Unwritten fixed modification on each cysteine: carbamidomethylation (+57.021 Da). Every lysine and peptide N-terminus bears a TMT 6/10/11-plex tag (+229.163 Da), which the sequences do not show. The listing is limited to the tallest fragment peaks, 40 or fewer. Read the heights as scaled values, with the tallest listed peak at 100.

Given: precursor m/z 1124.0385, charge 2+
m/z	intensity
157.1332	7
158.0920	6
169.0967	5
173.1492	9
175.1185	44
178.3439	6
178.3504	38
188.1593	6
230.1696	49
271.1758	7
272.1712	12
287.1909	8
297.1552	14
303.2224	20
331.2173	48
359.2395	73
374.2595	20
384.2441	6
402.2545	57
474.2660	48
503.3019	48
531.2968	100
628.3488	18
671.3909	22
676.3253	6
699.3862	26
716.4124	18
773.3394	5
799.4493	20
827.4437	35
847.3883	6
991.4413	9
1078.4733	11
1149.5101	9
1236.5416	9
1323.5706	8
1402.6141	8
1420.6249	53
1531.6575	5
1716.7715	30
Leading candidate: TAEPAQPSSASGSGNSDDAIR
ID confidence: 99%
Modified residues: only the fixed ones | Formula: C87[13C]4H148N27[15N]O38 | Bond coverage: 16 of 20 | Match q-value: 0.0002 | From protein: Homeobox protein cut-like 1 (CUX1, P39880) | Taxon: Homo sapiens | Neutral mass: 2246.062 Da | Residues the ladder does not order: G12-S13, G14-N15, S16-D17, A19-I20
Peak labels:
531.2968  b3
359.2395  y3
402.2545  b2
1420.6249  y15
230.1696  whole tag
331.2173  b1
503.3019  a3
474.2660  y4
175.1185  y1
827.4437  b6
1716.7715  y18
699.3862  b5
671.3909  a5
374.2595  a2
799.4493  a6
303.2224  a1
628.3488  b4
297.1552  internal PAQ
1078.4733  y11
991.4413  y10
1236.5416  y13
1149.5101  y12
1402.6141  y15-H2O
1323.5706  y14
271.1758  y2-NH3
158.0920  y1-NH3
676.3253  y6
847.3883  y8
384.2441  b2-H2O
1531.6575  y16-NH3
773.3394  y7-NH3
169.0967  internal PA

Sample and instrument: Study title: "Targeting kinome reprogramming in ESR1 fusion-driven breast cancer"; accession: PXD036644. The study's record names Homo sapiens and Mus musculus. Conditions of this sample: material: patient-derived xenograft tumor; clinical group: ER-positive breast cancer; fraction: 04. The digesting enzyme was trypsin. Acquired on LTQ Orbitrap with HCD.